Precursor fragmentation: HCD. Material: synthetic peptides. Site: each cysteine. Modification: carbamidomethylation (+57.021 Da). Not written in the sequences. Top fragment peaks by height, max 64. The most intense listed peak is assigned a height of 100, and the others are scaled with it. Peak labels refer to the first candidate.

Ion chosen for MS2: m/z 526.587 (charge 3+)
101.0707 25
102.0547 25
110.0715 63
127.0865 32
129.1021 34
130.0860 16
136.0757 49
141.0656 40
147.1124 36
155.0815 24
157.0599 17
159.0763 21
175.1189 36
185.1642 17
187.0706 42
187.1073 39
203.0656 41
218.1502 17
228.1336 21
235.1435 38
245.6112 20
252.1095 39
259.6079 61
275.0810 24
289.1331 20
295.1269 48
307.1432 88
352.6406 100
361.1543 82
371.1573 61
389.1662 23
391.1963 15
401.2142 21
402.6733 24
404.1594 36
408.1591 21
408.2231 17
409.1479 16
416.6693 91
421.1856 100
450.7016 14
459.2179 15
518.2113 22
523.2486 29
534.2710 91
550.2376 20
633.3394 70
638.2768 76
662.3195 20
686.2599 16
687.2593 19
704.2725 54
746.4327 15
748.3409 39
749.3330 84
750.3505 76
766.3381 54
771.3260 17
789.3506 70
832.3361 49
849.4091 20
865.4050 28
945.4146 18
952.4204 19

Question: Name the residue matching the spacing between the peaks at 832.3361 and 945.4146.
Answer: The gap comes to 113.0785. The residue that fits is leucine or isoleucine (L/I), residue mass 113.0841.

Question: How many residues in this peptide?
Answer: Residues: 13.

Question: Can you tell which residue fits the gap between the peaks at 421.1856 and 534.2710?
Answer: Between the peaks lies a gap of 113.0854, matching leucine or isoleucine (L/I), for which the residue mass is 113.0841.

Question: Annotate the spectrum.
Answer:
147.1124: y1 +K
307.1432: y2 +C
421.1856: y3 +N
534.2710: y4 +I
633.3394: y5 +V
252.1095: b2 +HN
389.1662: b3 +H
518.2113: b4 +E
259.6079: b4 2+
295.1269: b5 2+ +A
704.2725: b6 +D
352.6406: b6 2+
832.3361: b7 +Q
416.6693: b7 2+
945.4146: b8 +L
129.1021: y1-H2O
130.0860: y1-NH3
289.1331: y2-H2O
404.1594: y3-NH3
371.1573: b3-H2O
686.2599: b6-H2O
408.1591: b7-NH3 2+
159.0763: internal-AD-CO
187.0706: internal-AD
228.1336: internal-IN
275.0810: internal-NC
101.0707: imm(Q)
102.0547: imm(E)
110.0715: imm(H)

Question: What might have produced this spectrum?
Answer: HNHEADQLVINCK (very high)

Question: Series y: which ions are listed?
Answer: y1, y2, y3, y4 and y5.